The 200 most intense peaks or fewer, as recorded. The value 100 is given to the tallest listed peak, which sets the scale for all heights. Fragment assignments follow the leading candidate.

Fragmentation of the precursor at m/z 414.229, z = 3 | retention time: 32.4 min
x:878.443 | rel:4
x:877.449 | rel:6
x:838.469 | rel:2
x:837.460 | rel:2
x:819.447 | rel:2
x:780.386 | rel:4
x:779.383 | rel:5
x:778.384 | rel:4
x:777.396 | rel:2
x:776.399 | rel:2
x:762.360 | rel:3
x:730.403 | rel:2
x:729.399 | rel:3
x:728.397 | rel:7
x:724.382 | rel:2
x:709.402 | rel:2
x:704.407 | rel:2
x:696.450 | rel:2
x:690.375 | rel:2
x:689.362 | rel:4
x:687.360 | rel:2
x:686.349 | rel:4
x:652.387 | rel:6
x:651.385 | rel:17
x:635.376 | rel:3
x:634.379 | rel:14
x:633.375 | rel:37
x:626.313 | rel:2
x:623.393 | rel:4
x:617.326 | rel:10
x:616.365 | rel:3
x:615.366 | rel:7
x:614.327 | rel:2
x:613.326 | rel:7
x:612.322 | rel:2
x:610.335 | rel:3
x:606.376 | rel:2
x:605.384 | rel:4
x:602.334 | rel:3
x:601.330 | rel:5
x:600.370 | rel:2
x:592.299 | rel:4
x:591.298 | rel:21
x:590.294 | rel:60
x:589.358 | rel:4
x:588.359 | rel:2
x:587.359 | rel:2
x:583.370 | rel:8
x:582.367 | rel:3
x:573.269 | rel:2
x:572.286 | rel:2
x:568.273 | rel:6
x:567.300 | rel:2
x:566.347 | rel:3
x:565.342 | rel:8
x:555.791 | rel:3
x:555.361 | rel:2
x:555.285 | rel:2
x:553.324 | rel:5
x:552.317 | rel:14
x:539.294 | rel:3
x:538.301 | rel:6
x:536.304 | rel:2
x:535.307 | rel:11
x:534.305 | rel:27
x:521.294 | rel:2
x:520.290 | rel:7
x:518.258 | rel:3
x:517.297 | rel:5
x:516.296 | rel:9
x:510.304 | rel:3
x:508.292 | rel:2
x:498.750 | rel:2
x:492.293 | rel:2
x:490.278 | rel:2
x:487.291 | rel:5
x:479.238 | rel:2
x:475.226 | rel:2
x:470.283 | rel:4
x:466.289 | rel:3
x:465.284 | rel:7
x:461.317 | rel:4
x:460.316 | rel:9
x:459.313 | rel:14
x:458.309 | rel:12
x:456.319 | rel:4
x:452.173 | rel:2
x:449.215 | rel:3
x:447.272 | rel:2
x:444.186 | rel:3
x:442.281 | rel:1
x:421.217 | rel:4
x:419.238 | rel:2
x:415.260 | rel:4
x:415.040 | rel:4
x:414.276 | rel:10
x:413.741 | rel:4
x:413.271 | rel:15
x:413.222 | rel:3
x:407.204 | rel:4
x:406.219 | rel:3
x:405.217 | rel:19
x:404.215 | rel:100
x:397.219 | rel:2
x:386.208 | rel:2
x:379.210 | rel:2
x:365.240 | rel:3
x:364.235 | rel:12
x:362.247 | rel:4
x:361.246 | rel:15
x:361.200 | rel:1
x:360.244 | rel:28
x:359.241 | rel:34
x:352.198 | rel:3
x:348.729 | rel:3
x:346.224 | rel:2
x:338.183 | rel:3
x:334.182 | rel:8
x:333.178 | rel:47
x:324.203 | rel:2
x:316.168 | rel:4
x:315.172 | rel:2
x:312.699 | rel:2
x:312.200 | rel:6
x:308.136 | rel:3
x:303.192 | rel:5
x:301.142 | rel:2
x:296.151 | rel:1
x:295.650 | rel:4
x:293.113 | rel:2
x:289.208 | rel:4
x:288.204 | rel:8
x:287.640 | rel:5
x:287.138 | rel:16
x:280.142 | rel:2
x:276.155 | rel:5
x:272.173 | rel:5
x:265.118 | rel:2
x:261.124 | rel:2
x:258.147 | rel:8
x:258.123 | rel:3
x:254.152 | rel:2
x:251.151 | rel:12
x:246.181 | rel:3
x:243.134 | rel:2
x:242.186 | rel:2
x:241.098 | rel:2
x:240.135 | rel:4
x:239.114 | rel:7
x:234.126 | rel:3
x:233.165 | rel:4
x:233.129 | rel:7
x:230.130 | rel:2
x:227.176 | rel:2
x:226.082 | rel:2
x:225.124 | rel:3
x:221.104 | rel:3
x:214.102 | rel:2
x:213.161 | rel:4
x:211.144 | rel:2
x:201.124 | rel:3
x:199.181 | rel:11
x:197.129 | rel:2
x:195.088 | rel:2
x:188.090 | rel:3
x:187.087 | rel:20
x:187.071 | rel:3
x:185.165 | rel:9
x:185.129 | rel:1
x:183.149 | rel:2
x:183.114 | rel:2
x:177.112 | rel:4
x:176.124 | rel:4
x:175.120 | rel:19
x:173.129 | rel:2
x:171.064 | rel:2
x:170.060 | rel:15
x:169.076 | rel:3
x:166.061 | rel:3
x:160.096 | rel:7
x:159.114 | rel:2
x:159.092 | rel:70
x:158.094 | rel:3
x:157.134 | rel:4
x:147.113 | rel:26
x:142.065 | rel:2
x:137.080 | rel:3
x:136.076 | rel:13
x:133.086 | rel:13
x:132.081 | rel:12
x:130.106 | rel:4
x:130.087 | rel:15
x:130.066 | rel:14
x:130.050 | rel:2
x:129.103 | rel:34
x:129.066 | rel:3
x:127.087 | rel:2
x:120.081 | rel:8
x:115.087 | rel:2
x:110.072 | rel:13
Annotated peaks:
- 110.07: imm. H
- 129.07: internal-AG
- 129.10: y1-H2O+
- 130.09: y1-NH3+
- 147.11: y1+
- 159.09: imm. W
- 160.10: imm. W iso1
- 187.07: internal-GQ(deam)
- 199.18: a2+
- 221.10: internal-HT-H2O
- 227.18: b2+
- 230.13: internal-WA-CO
- 239.11: internal-HT
- 251.15: internal-IH
- 258.12: internal-WA
- 258.15: y2-H2O+
- 276.16: y2+
- 287.14: y5-NH3++
- 287.64: y5-NH3++ iso1
- 295.65: y5++
- 296.15: y5++ iso1
- 333.18: y3+
- 334.18: y3+ iso1
- 346.22: b3-H2O+
- 352.20: internal-IHT
- 364.24: b3+
- 365.24: b3+ iso1
- 386.21: y4-H2O+
- 404.22: y4+
- 405.22: y4+ iso1
- 406.22: y4+ iso2
- 419.24: b7++
- 444.19: internal-WAGQ(deam)
- 447.27: b4-H2O+
- 465.28: b4+
- 466.29: b4+ iso1
- 498.75: y9-H2O++
- 534.31: b5-H2O+
- 535.31: b5-H2O+ iso1
- 552.32: b5+
- 553.32: b5+ iso1
- 555.29: y10-H2O++
- 555.79: y10-NH3++
- 573.27: y5-NH3+
- 590.29: y5+
- 591.30: y5+ iso1
- 592.30: y5+ iso2
- 623.39: a6+
- 633.38: b6-H2O+
- 634.38: b6-H2O+ iso1
- 651.39: b6+
- 652.39: b6+ iso1
- 689.36: y6+
- 776.40: y7+
- 777.40: y7+ iso1
- 819.45: b7-H2O+
- 837.46: b7+
- 838.47: b7+ iso1
- 877.45: y8+
Likeliest peptide: IIHTSVWAGQ(deam)K (99%)
Molecular formula: C57H89N15O16 | Calculated monoisotopic mass: 1239.6612 Da | Organism: Homo sapiens | Residues the ladder does not order: none

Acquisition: Derived from Homo sapiens. Proteins were digested with trypsin. Fragmentation = HCD.